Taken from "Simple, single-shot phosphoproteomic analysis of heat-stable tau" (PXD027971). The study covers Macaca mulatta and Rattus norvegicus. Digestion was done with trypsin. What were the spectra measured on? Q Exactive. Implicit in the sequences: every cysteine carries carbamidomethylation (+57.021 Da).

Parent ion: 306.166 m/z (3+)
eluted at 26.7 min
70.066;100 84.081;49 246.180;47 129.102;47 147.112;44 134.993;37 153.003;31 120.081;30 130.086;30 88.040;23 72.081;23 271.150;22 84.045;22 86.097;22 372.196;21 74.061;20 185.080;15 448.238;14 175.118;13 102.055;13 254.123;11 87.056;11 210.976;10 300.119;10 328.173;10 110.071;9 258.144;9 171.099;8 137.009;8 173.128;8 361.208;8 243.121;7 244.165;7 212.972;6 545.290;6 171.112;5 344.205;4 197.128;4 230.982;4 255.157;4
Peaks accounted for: 70.07 (imm P); 84.08 (imm K-NH3); 246.18 (y2); 129.10 (y1-H2O); 147.11 (y1); 130.09 (y1-NH3); 88.04 (imm D); 72.08 (imm V); 271.15 (b2); 372.20 (b3); 74.06 (y1(2+)); 448.24 (y4); 254.12 (b2-NH3); 87.06 (a1); 300.12 (int. PSD); 361.21 (y3); 545.29 (y5); 344.21 (a3)
Sequences that fit:
1. NRTPSDVK (99%)
Modifications: none; Chemical formula: C37H65N13O14; Intensity explained: 63%; Precursor neutral mass: 915.476 Da; Order not shown by the fragments: N1-R2